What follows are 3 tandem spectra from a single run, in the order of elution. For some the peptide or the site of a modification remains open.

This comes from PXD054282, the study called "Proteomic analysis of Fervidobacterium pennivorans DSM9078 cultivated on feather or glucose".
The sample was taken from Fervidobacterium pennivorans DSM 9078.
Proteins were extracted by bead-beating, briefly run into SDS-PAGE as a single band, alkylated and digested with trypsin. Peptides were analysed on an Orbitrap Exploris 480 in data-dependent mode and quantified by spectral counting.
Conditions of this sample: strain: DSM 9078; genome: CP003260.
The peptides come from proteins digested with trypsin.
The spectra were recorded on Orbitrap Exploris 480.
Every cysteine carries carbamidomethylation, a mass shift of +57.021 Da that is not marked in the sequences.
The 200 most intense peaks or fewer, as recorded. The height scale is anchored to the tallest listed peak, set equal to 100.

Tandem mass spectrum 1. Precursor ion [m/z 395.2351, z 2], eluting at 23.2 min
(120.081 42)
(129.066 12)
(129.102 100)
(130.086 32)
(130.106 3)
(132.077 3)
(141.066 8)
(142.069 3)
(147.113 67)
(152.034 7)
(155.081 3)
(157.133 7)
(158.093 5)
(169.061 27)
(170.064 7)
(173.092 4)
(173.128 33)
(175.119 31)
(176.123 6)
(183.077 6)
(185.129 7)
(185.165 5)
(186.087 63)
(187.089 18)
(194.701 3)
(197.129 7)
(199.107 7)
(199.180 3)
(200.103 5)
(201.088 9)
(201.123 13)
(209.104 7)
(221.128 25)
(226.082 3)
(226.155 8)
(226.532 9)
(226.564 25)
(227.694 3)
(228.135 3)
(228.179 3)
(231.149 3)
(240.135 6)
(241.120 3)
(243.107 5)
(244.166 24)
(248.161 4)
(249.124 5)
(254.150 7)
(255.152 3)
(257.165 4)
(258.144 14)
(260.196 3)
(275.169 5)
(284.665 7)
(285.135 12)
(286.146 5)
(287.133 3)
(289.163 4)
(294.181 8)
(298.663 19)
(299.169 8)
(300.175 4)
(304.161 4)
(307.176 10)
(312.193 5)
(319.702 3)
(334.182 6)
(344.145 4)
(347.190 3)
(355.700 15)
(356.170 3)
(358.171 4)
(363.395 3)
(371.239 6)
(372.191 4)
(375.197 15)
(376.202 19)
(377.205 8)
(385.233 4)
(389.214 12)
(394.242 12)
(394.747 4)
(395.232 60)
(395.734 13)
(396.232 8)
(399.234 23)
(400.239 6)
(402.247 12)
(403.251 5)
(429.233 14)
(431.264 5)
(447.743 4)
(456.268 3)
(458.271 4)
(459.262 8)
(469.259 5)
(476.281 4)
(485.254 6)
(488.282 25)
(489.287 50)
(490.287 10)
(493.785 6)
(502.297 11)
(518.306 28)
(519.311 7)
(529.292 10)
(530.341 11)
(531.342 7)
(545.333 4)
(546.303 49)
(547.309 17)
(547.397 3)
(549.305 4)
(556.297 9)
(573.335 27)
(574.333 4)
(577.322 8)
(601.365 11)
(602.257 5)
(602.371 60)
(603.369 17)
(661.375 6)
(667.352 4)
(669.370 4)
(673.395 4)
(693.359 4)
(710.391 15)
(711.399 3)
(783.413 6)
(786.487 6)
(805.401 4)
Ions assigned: no assignments
ID: unidentified
Neutral mass: 788.456 Da

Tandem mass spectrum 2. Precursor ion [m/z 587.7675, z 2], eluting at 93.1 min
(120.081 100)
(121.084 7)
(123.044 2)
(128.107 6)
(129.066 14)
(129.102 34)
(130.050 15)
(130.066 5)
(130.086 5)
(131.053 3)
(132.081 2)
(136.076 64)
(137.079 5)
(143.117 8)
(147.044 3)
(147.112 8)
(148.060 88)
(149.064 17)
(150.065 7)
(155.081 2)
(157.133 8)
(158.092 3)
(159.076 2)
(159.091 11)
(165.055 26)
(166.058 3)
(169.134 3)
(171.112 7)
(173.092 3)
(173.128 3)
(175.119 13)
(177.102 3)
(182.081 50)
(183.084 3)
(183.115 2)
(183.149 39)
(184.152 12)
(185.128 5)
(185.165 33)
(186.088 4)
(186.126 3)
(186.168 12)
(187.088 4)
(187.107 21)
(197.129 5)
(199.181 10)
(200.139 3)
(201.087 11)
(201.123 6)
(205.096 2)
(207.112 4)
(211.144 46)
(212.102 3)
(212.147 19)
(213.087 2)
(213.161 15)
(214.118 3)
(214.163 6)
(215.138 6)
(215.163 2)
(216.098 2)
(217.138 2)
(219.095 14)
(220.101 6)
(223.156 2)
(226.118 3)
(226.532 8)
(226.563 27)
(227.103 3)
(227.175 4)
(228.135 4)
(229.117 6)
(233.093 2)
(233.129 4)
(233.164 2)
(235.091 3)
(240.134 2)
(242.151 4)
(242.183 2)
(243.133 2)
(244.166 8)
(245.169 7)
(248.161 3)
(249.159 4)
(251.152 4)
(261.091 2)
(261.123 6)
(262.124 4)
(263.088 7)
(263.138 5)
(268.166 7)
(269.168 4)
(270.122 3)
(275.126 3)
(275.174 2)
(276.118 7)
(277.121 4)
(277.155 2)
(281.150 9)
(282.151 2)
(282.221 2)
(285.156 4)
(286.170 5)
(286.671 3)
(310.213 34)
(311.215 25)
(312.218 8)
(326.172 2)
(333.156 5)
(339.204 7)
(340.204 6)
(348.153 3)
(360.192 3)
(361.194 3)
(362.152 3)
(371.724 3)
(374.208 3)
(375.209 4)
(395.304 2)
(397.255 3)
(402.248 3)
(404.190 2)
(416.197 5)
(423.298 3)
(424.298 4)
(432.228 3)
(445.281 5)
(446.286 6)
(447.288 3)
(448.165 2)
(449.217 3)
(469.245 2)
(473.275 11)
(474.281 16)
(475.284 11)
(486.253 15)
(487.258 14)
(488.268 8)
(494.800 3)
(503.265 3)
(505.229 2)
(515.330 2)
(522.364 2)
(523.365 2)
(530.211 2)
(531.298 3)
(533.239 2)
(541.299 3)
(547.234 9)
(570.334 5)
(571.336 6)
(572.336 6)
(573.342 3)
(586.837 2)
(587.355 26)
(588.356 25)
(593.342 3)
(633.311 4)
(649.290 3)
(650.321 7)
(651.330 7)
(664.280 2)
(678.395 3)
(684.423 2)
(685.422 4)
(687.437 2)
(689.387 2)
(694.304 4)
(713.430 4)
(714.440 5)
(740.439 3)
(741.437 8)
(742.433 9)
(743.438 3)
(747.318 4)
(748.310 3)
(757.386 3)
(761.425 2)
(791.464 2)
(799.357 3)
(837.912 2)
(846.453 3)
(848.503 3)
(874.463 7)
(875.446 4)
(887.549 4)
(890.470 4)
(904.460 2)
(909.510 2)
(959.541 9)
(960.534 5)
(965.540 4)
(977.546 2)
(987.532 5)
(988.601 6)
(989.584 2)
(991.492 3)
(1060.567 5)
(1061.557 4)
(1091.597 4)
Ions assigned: no assignments
ID: unknown
Neutral mass: 1173.520 Da

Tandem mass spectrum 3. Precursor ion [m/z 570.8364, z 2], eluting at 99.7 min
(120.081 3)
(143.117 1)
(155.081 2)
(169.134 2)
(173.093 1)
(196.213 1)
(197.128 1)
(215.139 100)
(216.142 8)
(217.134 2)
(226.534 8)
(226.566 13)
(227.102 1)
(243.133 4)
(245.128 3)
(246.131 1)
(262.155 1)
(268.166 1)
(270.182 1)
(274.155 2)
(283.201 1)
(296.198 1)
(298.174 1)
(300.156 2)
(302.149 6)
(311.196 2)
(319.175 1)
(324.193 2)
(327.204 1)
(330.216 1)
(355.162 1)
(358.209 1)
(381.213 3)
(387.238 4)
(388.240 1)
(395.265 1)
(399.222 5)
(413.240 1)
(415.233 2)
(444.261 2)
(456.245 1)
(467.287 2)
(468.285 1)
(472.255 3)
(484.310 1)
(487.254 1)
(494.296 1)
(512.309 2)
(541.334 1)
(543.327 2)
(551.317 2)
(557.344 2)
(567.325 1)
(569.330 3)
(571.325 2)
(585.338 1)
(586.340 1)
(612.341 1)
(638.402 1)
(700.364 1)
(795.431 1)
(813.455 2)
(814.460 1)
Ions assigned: no assignments
ID: no peptide assigned
Neutral mass: 1139.658 Da